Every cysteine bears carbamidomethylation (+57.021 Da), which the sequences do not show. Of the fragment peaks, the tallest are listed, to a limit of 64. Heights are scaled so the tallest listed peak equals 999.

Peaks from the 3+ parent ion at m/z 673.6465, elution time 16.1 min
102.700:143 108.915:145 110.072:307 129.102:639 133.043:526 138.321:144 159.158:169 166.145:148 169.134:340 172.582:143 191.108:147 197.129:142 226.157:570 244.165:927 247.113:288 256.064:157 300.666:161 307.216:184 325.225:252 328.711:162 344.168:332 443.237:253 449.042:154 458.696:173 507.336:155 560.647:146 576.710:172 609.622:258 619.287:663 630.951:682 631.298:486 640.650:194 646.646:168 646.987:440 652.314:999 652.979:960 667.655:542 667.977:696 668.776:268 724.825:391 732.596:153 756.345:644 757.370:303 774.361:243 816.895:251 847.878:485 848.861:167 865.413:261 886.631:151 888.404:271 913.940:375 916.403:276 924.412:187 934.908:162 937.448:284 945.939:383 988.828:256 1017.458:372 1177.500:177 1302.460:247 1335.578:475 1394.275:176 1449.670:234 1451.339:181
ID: KPVM[Oxidation]VIGTCTCHTNCPK (confidence 90%)
Formula: C82H139N25O26S4; Precursor mass error: -1.4 ppm; Explained intensity: 45%; Bond coverage: 9 of 16; Source protein: CCN family member 3 (CCN3, P48745); Protein positions: 323-339; Organism: Homo sapiens; Residues the ladder does not order: I6-T10, T13-C15, P16-K17
Fragment ions:
102.700 143 unknown
108.915 145 unknown
110.072 307 imm(H)
129.102 639 y(1)-18
133.043 526 imm(C(cam))
138.321 144 unknown
159.158 169 unknown
166.145 148 unknown
169.134 340 unknown
172.582 143 unknown
191.108 147 unknown
197.129 142 unknown
226.157 570 b(2)
244.165 927 y(2)
247.113 288 unknown
256.064 157 unknown
300.666 161 unknown
307.216 184 b(3)-18
325.225 252 b(3)
328.711 162 unknown
344.168 332 internal PVM[Oxidation]
443.237 253 internal PVM[Oxidation]V
449.042 154 unknown
458.696 173 y(7)^2+
507.336 155 b(5)-64
560.647 146 unknown
576.710 172 unknown
609.622 258 unknown
619.287 663 y(5)
630.951 682 y(16)^3+
631.298 486 unknown
640.650 194 unknown
646.646 168 unknown
646.987 440 unknown
652.314 999 unknown
652.979 960 unknown
667.655 542 p-18^3+
667.977 696 p-17^3+
668.776 268 unknown
724.825 391 y(12)^2+
732.596 153 unknown
756.345 644 y(6)
757.370 303 unknown
774.361 243 y(13)^2+
816.895 251 unknown
847.878 485 y(14)^2+
848.861 167 unknown
865.413 261 unknown
886.631 151 unknown
888.404 271 b(15)^2+
913.940 375 unknown
916.403 276 unknown
924.412 187 unknown
934.908 162 unknown
937.448 284 unknown
945.939 383 y(16)^2+
988.828 256 unknown
1017.458 372 unknown
1177.500 177 unknown
1302.460 247 unknown
1335.578 475 unknown
1394.275 176 unknown
1449.670 234 unknown
1451.339 181 unknown

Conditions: The sample comes from Homo sapiens. Proteolysis was carried out with trypsin. Fragmentation | HCD.